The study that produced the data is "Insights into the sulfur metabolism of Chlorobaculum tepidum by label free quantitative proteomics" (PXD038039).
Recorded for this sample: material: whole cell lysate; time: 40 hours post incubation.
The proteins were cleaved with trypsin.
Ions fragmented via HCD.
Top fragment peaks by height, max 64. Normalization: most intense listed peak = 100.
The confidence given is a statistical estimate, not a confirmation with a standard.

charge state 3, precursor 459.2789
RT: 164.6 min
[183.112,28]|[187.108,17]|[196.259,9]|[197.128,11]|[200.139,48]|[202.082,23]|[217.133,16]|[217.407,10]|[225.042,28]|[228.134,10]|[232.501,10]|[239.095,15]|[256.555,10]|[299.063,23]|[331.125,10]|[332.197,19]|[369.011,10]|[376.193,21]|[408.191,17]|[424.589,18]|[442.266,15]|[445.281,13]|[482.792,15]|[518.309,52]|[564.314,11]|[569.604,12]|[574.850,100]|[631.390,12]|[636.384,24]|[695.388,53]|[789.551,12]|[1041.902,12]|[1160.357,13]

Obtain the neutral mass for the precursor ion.
The value is 1374.815 Da, the product of (m/z − 1.00728) and 3.

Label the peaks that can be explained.
y5 = 695.388; y7 2+ = 482.792; y8 2+ = 518.309; y9 2+ = 574.850; y10 2+ = 631.390; b2 = 228.134; a2 = 200.139

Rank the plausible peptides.
NLLALRPYLFR [secure]